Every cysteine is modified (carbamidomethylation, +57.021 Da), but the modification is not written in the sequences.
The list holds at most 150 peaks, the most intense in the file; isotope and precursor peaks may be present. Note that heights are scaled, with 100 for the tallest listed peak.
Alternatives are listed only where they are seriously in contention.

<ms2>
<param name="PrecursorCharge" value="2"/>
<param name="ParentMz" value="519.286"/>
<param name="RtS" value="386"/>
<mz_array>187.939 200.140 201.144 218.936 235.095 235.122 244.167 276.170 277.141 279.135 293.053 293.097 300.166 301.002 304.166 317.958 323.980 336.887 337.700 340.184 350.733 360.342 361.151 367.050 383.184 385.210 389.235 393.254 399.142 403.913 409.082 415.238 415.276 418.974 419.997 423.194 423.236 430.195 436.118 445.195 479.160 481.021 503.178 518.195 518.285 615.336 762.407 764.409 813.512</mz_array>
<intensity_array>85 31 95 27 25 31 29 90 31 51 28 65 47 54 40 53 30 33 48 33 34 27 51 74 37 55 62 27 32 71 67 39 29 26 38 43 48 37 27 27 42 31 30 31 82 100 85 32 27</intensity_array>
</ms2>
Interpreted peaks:
* 389.235 = y3+ +LEK
* 615.336 = y5+ +PE
* 276.170 = b2+ +FK
* 423.236 = b3+ +F
* 762.407 = b6+ +PEL
Candidate peptides: {"FKFPELEK": 0.85}
Modified residues: none
Intensity explained: 17%
Backbone bonds with an ion: 4 of 7
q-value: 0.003
Protein: GYF domain-containing protein (PF3D7_0604500, C6KSP3)
Taxon: Plasmodium falciparum

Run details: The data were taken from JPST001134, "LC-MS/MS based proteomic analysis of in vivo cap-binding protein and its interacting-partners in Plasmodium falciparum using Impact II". organism=Plasmodium falciparum 3D7. Sample conditions: strain: 3D7. Enzymatic digestion was performed using trypsin. Which instrument? impact II.